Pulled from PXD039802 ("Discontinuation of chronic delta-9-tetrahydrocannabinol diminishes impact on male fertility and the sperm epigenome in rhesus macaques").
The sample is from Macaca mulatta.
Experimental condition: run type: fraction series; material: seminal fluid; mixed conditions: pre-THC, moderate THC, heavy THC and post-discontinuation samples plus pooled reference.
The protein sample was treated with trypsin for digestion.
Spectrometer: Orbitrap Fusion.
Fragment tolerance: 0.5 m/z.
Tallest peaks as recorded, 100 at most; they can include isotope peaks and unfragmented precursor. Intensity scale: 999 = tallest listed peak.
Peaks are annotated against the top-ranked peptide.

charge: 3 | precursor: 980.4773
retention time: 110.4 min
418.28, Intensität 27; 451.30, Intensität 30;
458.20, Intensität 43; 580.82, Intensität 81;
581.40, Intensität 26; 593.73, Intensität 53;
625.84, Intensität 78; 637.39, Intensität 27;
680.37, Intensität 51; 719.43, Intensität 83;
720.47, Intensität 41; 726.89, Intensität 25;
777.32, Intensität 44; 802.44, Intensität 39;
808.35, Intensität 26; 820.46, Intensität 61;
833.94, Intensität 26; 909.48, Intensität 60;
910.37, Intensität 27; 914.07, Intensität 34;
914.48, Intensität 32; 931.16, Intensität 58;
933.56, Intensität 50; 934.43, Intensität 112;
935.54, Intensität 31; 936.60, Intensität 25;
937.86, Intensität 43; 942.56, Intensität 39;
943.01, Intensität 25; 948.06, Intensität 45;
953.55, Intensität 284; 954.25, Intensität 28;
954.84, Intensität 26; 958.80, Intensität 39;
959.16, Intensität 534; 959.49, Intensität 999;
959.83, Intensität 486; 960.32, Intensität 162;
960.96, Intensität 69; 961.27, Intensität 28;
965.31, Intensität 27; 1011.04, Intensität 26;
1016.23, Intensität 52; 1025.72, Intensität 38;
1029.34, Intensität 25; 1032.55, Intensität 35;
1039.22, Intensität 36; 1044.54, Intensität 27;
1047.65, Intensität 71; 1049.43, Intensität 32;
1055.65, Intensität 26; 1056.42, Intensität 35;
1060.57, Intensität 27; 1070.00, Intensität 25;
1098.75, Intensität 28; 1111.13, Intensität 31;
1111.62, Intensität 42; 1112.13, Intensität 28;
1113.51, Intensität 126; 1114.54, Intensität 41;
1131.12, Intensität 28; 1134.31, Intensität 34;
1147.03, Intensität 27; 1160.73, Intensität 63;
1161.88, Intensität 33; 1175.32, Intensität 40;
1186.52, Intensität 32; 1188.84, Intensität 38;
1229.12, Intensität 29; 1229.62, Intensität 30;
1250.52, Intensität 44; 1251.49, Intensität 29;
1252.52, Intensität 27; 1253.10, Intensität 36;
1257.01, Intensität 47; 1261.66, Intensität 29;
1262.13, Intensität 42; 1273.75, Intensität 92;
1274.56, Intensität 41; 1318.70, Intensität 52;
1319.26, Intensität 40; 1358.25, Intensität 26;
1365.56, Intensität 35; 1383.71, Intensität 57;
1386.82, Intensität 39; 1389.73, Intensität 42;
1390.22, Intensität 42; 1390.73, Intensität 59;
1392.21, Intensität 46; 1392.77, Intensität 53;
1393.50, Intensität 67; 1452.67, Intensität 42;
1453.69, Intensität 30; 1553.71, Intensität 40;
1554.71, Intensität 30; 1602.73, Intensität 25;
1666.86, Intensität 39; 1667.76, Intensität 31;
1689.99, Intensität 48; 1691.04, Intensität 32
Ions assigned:
680.37  y5
808.35  y6
909.48  y7
1056.42  y8
1113.51  y9
1250.52  y10
1365.56  y11
1452.67  y12
726.89  y12++
1553.71  y13
777.32  y13++
833.94  y14++
1060.57  y18++
1111.13  y19++
1261.66  y21++
418.28  b1
719.43  b3
820.46  b4
933.56  b5
1047.65  b6
1160.73  b7
580.82  b7++
1273.75  b8
1386.82  b9
1689.99  b12
914.07  b13++
942.56  b14++
1318.70  b20++
934.43  b14-NH3++
720.47  b3 iso1
910.37  y7 iso1
1114.54  y9 iso1
1161.88  b7 iso1
1251.49  y10 iso1
1274.56  b8 iso1
1453.69  y12 iso1
1554.71  y13 iso1
1691.04  b12 iso1
Candidate peptides:
* (tmtpro)-LWDTLNLIITSDHGM(ox)TQC(cam)SEER [secure, 99%]
Modifications: a TMTpro tag on the N-terminus, oxidation on M15 and carbamidomethylation on C18
Intensity explained: 28%
Bond coverage: 17 of 21
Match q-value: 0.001
Source protein: Ectonucleotide pyrophosphatase/phosphodiesterase family member 5 (ENPP5, G7MPH5)
Organism: Macaca mulatta
Observed mass: 2938.410 Da
Order not shown by the fragments: W2-D3, C18-E20, E21-R22